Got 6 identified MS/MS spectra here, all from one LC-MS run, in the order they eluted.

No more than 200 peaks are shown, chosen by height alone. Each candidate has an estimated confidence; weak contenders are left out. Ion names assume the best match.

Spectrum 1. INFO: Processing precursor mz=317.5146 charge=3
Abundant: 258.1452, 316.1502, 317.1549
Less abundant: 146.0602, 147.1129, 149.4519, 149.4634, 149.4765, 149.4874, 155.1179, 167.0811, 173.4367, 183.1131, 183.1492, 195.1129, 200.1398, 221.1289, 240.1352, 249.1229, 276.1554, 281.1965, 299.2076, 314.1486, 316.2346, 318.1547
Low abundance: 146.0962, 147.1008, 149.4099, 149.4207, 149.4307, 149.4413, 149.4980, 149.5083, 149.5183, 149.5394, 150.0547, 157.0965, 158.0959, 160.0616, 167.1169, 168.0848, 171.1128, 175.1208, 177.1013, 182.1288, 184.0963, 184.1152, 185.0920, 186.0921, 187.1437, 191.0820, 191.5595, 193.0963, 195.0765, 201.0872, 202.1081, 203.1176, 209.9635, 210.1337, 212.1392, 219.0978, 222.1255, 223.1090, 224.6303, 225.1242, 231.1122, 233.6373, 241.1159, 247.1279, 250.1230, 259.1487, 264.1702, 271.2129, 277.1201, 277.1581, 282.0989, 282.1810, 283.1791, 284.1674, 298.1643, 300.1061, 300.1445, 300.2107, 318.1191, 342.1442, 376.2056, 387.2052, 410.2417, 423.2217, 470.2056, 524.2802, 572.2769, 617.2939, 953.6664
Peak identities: 147.1129: y1 | 276.1554: y2 | 423.2217: y3 | 376.2056: y6^2 | 200.1398: b2 | 299.2076: b3 | 258.1452: y2-H2O | 182.1288: b2-H2O | 183.1131: b2-NH3 | 281.1965: b3-H2O | 282.1810: b3-NH3 | 410.2417: b4-NH3 | 271.2129: a3 | 184.1152: b2-NH3+i | 259.1487: y2-H2O+i | 277.1581: y2+i | 300.2107: b3+i
First choice: KAVQTFEK - 98%
Modifications: none
Backbone bonds with an ion: 5 of 7
Source protein: Polyribonucleotide nucleotidyltransferase (pnp, Q18BI4)

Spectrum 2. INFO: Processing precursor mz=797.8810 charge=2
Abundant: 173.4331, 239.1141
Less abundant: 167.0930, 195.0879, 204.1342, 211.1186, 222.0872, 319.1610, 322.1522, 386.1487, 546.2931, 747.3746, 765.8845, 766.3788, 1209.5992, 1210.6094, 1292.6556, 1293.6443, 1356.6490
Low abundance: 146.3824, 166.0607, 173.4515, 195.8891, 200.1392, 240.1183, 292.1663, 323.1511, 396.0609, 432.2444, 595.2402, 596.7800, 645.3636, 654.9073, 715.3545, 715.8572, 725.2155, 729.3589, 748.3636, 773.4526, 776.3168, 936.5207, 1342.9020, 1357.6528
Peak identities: 204.1342: y2 | 319.1610: y3 | 432.2444: y4 | 546.2931: y5 | 645.3636: y6 | 773.4526: y7 | 936.5207: y8 | 1209.5992: y11 | 1356.6490: y12 | 239.1141: b2 | 386.1487: b3 | 1292.6556: y12-CH4SO | 322.1522: b3-CH4SO | 211.1186: a2 | 765.8845: precursor-CH4SO^2 | 292.1663: int YK | 240.1183: b2+i | 1210.6094: y11+i | 1357.6528: y12+i
First choice: THM(ox)GTDYKVNIDGK - 99%
Modifications: oxidation on M3
Backbone bonds with an ion: 9 of 13
Source protein: Chaperone protein DnaK (dnaK, Q182E8)

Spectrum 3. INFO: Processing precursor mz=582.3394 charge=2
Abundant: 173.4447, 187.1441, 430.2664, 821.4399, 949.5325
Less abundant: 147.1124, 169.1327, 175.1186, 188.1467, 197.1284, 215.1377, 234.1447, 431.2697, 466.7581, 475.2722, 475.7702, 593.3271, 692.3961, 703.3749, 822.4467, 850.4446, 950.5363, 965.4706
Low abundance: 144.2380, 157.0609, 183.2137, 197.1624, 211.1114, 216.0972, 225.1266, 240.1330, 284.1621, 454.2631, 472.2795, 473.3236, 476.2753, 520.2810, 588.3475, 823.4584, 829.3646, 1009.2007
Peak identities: 147.1124: y1 | 234.1447: y2 | 430.2664: y4 | 593.3271: y5 | 692.3961: y6 | 821.4399: y7 | 949.5325: y8 | 475.2722: y8^2 | 215.1377: b2 | 472.2795: b4 | 466.7581: y8-NH3^2 | 197.1284: b2-H2O | 454.2631: b4-H2O | 187.1441: a2 | 284.1621: int PVS | 188.1467: a2+i | 431.2697: y4+i | 475.7702: y8^2+i | 476.2753: y8^2+2i | 822.4467: y7+i | 950.5363: y8+i
First choice: TIKEVYPVSK - 99%
Modifications: none
Backbone bonds with an ion: 7 of 9
Source protein: ATP-dependent DNA helicase PcrA (pcrA, Q18D66)

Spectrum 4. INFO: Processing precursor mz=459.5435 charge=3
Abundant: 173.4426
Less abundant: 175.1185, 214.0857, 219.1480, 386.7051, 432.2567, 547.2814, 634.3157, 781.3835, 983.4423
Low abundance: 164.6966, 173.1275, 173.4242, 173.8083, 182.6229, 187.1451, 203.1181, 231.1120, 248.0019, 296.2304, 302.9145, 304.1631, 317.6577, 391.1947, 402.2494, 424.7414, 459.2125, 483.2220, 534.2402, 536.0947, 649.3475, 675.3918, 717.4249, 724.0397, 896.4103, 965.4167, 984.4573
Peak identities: 175.1185: y1 | 304.1631: y2 | 432.2567: y3 | 547.2814: y4 | 634.3157: y5 | 317.6577: y5^2 | 781.3835: y6 | 391.1947: y6^2 | 896.4103: y7 | 983.4423: y8 | 483.2220: y8-H2O^2 | 219.1480: a2
First choice: VFM(ox)SDFSDKER - 99%
Modifications: oxidation on M3
Backbone bonds with an ion: 8 of 10
Source protein: DNA topoisomerase 3 (topB2, Q185E5)

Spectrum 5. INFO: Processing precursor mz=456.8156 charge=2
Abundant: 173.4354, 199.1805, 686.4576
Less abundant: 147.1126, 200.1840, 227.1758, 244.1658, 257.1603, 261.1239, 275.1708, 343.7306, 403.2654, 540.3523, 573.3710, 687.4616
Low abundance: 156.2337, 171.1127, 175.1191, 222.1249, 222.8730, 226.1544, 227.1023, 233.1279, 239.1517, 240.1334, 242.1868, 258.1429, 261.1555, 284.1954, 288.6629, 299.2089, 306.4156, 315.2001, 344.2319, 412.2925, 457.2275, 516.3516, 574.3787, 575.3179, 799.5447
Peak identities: 147.1126: y1 | 275.1708: y2 | 403.2654: y3 | 516.3516: y4 | 573.3710: y5 | 686.4576: y6 | 343.7306: y6^2 | 799.5447: y7 | 227.1758: b2 | 257.1603: y2-H2O | 258.1429: y2-NH3 | 199.1805: a2 | 171.1127: int IG | 242.1868: int LK | 284.1954: int IIG | 299.2089: int GLK | 412.2925: int IGLK | 200.1840: a2+i | 344.2319: y6^2+i | 574.3787: y5+i | 687.4616: y6+i
First choice: IIIGLKQK - 99%
Modifications: none
Backbone bonds with an ion: 7 of 7
Source protein: Electron transfer flavoprotein small subunit (etfB1, Q188I4)

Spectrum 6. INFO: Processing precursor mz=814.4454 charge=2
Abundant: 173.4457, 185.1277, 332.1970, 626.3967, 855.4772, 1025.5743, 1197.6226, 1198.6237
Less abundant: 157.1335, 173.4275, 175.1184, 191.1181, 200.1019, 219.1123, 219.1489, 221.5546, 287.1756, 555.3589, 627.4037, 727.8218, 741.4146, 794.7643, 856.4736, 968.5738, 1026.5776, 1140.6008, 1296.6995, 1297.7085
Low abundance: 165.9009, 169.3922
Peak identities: 175.1184: y1 | 555.3589: y5 | 626.3967: y6 | 741.4146: y7 | 855.4772: y8 | 1025.5743: y10 | 1140.6008: y11 | 1197.6226: y12 | 1296.6995: y13 | 185.1277: b2 | 332.1970: b3 | 157.1335: a2 | 191.1181: int AF-CO | 219.1123: int AF | 627.4037: y6+i | 856.4736: y8+i | 1026.5776: y10+i | 1198.6237: y12+i | 1297.7085: y13+i
First choice: IAFVGDGINDAPVLAR - 99%
Modifications: none
Backbone bonds with an ion: 10 of 15
Source protein: K/Mg/Cd/Cu/Zn/Na/Ca/Na/H-transporting P-type ATPase (CD630_03130, Q18D50)

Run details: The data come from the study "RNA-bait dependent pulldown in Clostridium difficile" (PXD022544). In terms of species, the sample is from Clostridioides difficile 630. Bait RNAs coupled to adaptor-biotin streptavidin Dynabeads M-270; lysate applied, washed, eluted with LDS sample buffer; LC-MS/MS on Orbitrap Fusion. The sample: strain: 630; material: cell lysate; extract: RNA-bait pull-down eluate (streptavidin beads). Protease used: trypsin. Fragmentation: HCD; instrument: Orbitrap Fusion.